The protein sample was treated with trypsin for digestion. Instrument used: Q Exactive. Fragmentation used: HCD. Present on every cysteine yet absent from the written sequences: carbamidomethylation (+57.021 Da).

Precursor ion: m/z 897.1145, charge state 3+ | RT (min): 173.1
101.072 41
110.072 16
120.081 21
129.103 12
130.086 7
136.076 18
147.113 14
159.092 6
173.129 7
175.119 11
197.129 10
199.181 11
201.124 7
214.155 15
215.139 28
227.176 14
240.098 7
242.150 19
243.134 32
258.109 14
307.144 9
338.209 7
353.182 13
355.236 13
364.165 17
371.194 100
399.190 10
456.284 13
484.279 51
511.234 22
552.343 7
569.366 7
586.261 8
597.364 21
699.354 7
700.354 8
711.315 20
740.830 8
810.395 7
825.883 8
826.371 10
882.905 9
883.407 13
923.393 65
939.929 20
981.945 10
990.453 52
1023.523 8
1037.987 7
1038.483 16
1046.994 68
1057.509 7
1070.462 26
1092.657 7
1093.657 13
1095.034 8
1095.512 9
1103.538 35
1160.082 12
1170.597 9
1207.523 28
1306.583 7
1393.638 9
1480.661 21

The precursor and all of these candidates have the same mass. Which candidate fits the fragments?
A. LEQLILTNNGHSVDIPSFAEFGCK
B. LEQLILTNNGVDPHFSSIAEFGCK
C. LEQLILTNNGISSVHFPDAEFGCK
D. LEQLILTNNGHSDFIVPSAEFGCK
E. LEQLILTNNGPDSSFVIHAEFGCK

Candidate C. Number of matched b and y ions: 16 for A, 16 for B, 23 for C, 16 for D and 16 for E.

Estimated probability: 0.99
Peak assignments: y1 = 147.11, y2 = 307.14, y3 = 364.17, y4 = 511.23, y6 = 711.32, y8 = 923.39, y9 = 1070.46, y10 = 1207.52, y11 = 1306.58, y12 = 1393.64, y13 = 1480.66, y13^2 = 740.83, y15^2 = 825.88, y16^2 = 882.91, y17^2 = 939.93, y18^2 = 990.45, y19^2 = 1046.99, y20^2 = 1103.54, y21^2 = 1160.08, b2 = 243.13, b3 = 371.19, b4 = 484.28, b5 = 597.36, y1-18 = 129.10, y1-17 = 130.09, y18-17^2 = 981.95, y19-18^2 = 1037.99, y19-17^2 = 1038.48, y20-17^2 = 1095.03, b3-18 = 353.18, a2 = 215.14, a4 = 456.28, a5 = 569.37, internal IS-28 = 173.13, internal LI-28 = 199.18, internal IS = 201.12, internal QL-28 = 214.16, internal LI = 227.18, internal EQ-18 = 240.10, internal QL = 242.15, internal EQ = 258.11, internal QLI = 355.24, immonium Q = 101.07, immonium H = 110.07, immonium F = 120.08, y16^2 iso1 = 883.41